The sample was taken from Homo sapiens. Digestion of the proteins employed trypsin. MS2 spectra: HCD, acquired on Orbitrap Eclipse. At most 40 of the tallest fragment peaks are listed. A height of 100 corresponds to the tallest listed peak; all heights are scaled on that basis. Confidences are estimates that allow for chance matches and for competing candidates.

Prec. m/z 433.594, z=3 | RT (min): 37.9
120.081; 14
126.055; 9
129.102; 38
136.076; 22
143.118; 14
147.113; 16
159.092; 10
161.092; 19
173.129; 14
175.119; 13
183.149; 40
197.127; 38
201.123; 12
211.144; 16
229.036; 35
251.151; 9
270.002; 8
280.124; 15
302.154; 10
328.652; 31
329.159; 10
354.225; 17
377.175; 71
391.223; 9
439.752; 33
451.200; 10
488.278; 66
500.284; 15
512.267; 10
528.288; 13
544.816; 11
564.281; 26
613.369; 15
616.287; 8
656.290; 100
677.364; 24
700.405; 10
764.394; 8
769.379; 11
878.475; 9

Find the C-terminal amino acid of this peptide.
Arginine (R).

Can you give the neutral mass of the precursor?
The m/z less the proton mass (1.00728), all multiplied by 3, is 1297.760 Da.

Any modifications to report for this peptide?
None.

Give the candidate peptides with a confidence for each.
LPLPPPQQRPR
Confidence in the match: confident, 99%
Runners-up: none

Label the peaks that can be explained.
175.119 y1; 391.223 y6 2+; 439.752 y7 2+; 488.278 y8 2+; 544.816 y9 2+; 211.144 b2; 183.149 a2

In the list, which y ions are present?
y1, y6, y7, y8 and y9.

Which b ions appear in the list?
b2.